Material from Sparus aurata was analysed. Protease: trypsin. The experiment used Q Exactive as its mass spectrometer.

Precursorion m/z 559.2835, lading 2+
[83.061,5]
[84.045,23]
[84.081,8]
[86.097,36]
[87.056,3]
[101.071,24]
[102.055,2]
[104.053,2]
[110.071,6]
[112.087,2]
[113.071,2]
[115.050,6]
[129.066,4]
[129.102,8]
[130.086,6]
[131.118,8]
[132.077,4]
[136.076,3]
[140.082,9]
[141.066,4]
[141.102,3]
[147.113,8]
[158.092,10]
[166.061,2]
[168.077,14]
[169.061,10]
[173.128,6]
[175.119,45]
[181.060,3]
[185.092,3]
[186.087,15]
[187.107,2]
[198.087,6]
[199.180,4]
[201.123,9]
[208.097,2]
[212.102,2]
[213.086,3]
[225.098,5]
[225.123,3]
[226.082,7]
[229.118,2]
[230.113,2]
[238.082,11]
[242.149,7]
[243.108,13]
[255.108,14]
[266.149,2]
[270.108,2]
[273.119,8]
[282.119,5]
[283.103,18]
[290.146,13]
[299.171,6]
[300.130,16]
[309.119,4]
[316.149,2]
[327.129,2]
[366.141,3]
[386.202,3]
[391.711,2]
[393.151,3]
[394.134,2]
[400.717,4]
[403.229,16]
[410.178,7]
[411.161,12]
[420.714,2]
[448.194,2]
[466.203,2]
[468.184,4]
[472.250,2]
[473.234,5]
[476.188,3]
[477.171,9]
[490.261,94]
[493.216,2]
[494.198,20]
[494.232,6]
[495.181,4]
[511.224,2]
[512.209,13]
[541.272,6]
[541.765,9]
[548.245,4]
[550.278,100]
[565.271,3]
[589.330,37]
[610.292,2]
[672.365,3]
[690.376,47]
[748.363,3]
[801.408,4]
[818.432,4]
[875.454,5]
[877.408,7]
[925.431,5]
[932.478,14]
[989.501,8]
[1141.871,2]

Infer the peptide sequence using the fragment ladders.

Precursor m/z = 559.2835, charge = 2+, neutral mass = 1116.552 Da.

y series (read from the C-terminus; start 19.018, water plus a proton):
y1 175.119: +156.101 = R
y2 290.146: +115.027 = D
y3 403.229: +113.083 = L/I
y4 490.261: +87.032 = S
y5 589.330: +99.069 = V
y6 690.376: +101.046 = T
y7 818.432: +128.056 = Q
y8 875.454: +57.022 = G
y9 932.478: +57.024 = G
y10 989.501: +57.023 = G
From the final y ion to the full peptide (MH+): 128.06 = Q

Start at 1.007 (a proton) and follow the b series from the N-terminus:
b2 186.087: +185.080 = possibly A + N, or G + Q
b3 243.108: +57.021 = G
b4 300.130: +57.022 = G

The matched peptide reads QGGGQTVSLDR and has a calculated mass of 1116.552 Da. The masses do not tell L from I, so that choice is not read from the ladders.

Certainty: 99%
Peaks accounted for: {"175.119": "y1+", "290.146": "y2+", "403.229": "y3+", "490.261": "y4+", "589.330": "y5+", "690.376": "y6+", "818.432": "y7+", "875.454": "y8+", "932.478": "y9+", "989.501": "y10+", "186.087": "b2+", "243.108": "b3+", "300.130": "b4+", "273.119": "y2-NH3+", "386.202": "y3-NH3+", "472.250": "y4-H2O+", "473.234": "y4-NH3+", "672.365": "y6-H2O+", "801.408": "y7-NH3+", "400.717": "y7-H2O++", "168.077": "b2-H2O+", "169.061": "b2-NH3+", "225.098": "b3-H2O+", "226.082": "b3-NH3+", "282.119": "b4-H2O+", "283.103": "b4-NH3+", "410.178": "b5-H2O+", "411.161": "b5-NH3+", "511.224": "b6-H2O+", "512.209": "b6-NH3+", "610.292": "b7-H2O+", "925.431": "b10-H2O+", "101.071": "a1+", "158.092": "a2+", "550.278": "p-H2O++", "87.056": "int. GG-CO", "115.050": "int. GG", "173.128": "int. TV-CO", "187.107": "int. VS", "201.123": "int. TV", "212.102": "int. QT-H2O", "229.118": "int. LD", "230.113": "int. QT", "316.149": "int. SLD", "84.045": "Q-NH3 immonium", "86.097": "L/I immonium", "112.087": "R-NH3 immonium"}